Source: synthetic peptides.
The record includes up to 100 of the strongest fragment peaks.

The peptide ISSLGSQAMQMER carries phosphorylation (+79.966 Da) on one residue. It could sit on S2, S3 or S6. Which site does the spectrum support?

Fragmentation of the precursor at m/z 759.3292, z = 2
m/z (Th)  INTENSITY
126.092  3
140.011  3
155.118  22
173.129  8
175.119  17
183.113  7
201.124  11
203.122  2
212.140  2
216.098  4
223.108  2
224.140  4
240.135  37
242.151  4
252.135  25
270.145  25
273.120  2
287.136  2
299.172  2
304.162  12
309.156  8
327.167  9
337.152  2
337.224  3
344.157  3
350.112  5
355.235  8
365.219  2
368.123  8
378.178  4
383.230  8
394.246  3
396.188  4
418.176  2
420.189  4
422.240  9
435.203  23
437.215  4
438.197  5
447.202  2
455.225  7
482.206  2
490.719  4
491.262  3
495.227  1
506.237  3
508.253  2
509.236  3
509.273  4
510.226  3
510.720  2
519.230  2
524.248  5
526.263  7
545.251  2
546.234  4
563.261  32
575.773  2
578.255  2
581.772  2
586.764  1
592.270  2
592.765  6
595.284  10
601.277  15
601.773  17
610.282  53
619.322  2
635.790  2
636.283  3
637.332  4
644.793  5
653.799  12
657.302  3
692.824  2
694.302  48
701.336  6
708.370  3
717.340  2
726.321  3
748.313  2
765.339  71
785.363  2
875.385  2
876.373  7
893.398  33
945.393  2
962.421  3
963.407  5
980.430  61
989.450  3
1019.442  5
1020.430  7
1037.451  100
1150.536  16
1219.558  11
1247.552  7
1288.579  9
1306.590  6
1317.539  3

Judged by b2 at 201.124 and y11 at 1317.539, the fit is to S3 and not to S2. The ion evidence from y8 at 980.430, y9 at 1037.451 and y10 at 1150.536 matches a modified S3 and not a modification on S6. The modified residue is S3: ISS(+79.97)LGSQAMQMER.

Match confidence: near certain, 99%
Identified fragments: 1037.451 [y9]; 765.339 [y6]; 980.430 [y8]; 610.282 [y11-H3PO4^2]; 694.302 [y5]; 893.398 [y7]; 563.261 [y4]; 270.145 [b3-H3PO4]; 435.203 [y3]; 175.119 [y1]; 1150.536 [y10]; 304.162 [y2]; 653.799 [y12-H3PO4^2]; 201.124 [b2]; 1219.558 [y11-H3PO4]; 383.230 [b4-H3PO4]; 368.123 [b3]; 173.129 [a2]; 876.373 [y7-NH3]; 183.113 [b2-H2O]; 1020.430 [y9-NH3]; 1306.590 [y12-H3PO4]; 350.112 [b3-H2O]; 438.197 [y7-H2O^2]; 1019.442 [y9-H2O]; 963.407 [y8-NH3]; 546.234 [y4-NH3]; 216.098 [internal SQ]; 490.719 [y8^2]; 1317.539 [y11]; 510.226 [y9-H2O^2]; 344.157 [internal GSQA]; 962.421 [y8-H2O]; 287.136 [y2-NH3]; 748.313 [y6-NH3]; 447.202 [y7^2]; 273.120 [internal GSQ]; 575.773 [y10^2]; 545.251 [y4-H2O]; 510.720 [y9-NH3^2]; 875.385 [y7-H2O]; 418.176 [y3-NH3]; 519.230 [y9^2]; 482.206 [y8-NH3^2]